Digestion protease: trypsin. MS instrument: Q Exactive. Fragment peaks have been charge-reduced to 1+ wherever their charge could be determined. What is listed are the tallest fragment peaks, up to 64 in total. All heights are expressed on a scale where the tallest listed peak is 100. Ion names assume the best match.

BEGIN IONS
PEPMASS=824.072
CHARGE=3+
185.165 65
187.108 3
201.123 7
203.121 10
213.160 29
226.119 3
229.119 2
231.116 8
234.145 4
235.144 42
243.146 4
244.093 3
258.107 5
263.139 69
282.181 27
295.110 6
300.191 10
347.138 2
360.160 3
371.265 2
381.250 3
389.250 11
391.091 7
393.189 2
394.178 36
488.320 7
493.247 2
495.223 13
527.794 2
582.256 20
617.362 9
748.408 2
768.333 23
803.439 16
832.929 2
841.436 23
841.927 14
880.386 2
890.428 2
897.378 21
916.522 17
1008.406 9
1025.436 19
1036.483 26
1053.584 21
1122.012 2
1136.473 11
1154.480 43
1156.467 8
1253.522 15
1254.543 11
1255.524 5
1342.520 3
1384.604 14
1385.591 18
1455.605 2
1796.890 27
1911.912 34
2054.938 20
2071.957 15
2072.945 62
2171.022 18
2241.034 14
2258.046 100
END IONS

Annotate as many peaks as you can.
- 389.250: y3+
- 488.320: y4+
- 617.362: y5+
- 803.439: y6+
- 916.522: y7+
- 1053.584: y8+
- 748.408: y12++
- 841.436: y14++
- 1796.890: y15+
- 1911.912: y16+
- 2071.957: y17+
- 1036.483: y17++
- 2171.022: y18+
- 2258.046: y19+
- 213.160: b2+
- 300.191: b3+
- 832.929: y14-NH3++
- 890.428: y15-NH3++
- 2054.938: y17-NH3+
- 2241.034: y19-NH3+
- 282.181: b3-H2O+
- 381.250: b4-H2O+
- 185.165: a2+
- 187.108: internal-SV
- 201.123: internal-IS
- 229.119: internal-EV
- 243.146: internal-NK
- 258.107: internal-EQ
- 347.138: internal-SVC[Carbamidomethyl]
- 391.091: internal-C[Carbamidomethyl]DD

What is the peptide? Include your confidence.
{"VISVC[Carbamidomethyl]DDGEQNSIHLWEVNKK": "99%"}

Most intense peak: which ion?
The ion y19+ accounts for m/z 2258.046: the last 19 residues (SVCDDGEQNSIHLWEVNKK), charge 1+.

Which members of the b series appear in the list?
b2 and b3.